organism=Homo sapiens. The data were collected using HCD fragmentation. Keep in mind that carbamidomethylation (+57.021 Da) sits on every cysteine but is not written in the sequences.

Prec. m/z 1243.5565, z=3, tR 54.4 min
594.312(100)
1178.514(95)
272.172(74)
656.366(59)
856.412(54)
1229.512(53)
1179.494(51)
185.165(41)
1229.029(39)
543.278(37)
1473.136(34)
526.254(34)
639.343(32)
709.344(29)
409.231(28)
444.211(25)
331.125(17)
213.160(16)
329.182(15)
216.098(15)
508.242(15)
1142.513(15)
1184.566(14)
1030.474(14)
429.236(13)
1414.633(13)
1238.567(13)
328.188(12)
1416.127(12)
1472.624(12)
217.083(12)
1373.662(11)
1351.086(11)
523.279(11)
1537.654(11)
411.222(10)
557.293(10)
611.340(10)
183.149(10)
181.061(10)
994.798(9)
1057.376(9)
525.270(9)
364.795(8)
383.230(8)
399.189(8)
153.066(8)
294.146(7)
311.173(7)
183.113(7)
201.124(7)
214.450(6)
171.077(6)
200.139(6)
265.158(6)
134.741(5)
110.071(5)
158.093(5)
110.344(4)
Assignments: 594.312 = y5; 1178.514 = y20++; 272.172 = y2; 656.366 = b6; 856.412 = y7; 185.165 = a2; 1229.029 = y21++; 543.278 = b5; 1473.136 = y25++ isotope; 526.254 = b5-NH3; 639.343 = b6-NH3; 709.344 = y6; 409.231 = y3; 444.211 = internal LDTN; 331.125 = internal DTN; 213.160 = b2; 329.182 = internal TNI; 216.098 = internal TN; 1142.513 = b10-NH3; 1184.566 = y10; 1030.474 = b9; 429.236 = b4; 1414.633 = y12; 328.188 = b3; 1472.624 = y25++; 217.083 = internal DT; 1373.662 = b12; 523.279 = y4; 411.222 = b4-H2O; 525.270 = b5-H2O; 311.173 = internal TNI-H2O; 110.071 = imm H; 158.093 = y1-NH3
Candidate sequences:
1) VLDTNIENMELTPLEQDDEDDDNTLFDANHPR	confident, 99%
Chemical formula: C155H238N42O63S; Explained intensity: 75%; Protein: Membrane protein FAM174A (FAM174A, Q8TBP5); Location: 158-189; Neutral mass: 3727.648 Da; Order not shown by the fragments: V1-L2, N8-M9, E10-L11, P13-D20, N23-L25, P31-R32